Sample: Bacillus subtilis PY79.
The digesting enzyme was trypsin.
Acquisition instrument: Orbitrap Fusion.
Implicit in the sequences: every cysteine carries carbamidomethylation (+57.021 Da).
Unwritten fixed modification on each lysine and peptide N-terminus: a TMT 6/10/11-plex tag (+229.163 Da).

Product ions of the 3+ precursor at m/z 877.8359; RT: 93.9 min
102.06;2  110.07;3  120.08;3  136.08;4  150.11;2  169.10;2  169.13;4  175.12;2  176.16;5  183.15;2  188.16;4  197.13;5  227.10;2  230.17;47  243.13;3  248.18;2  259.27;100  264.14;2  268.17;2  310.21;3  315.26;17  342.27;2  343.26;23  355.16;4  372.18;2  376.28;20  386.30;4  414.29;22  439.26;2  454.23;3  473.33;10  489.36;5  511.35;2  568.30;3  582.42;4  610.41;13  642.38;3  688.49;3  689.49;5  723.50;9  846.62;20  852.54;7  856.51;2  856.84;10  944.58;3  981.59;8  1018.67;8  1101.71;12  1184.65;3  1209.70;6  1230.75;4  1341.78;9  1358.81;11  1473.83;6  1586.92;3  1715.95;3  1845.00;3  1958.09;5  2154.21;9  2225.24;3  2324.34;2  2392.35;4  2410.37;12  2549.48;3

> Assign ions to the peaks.
376.28 is y1, 489.36 is y2, 846.62 is y3, 1018.67 is y5, 343.26 is b1, 414.29 is b2, 511.35 is b3, 610.41 is b4, 723.50 is b5, 852.54 is b6, 981.59 is b7, 1209.70 is b9, 1101.71 is y6-CH4SO, 1230.75 is y7-CH4SO, 1358.81 is y8-CH4SO, 1473.83 is y9-CH4SO, 1586.92 is y10-CH4SO, 1715.95 is y11-CH4SO, 1845.00 is y12-CH4SO, 1958.09 is y13-CH4SO, 2154.21 is y15-CH4SO, 2225.24 is y16-CH4SO, 315.26 is a1, 386.30 is a2, 582.42 is a4, 856.51 is p-CH4SO³⁺, 268.17 is APV internal, 310.21 is PVL internal, 372.18 is LEE internal, 439.26 is PVLE internal, 568.30 is PVLEE internal, 102.06 is Imm-E, 230.17 is whole tag

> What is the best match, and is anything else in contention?
IAPVLEELDQEM[+15.9949]GDKLK, 99%

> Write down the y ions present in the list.
y1, y2, y3 and y5.

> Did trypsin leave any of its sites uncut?
Cleavage was missed after K15, for a total of 1.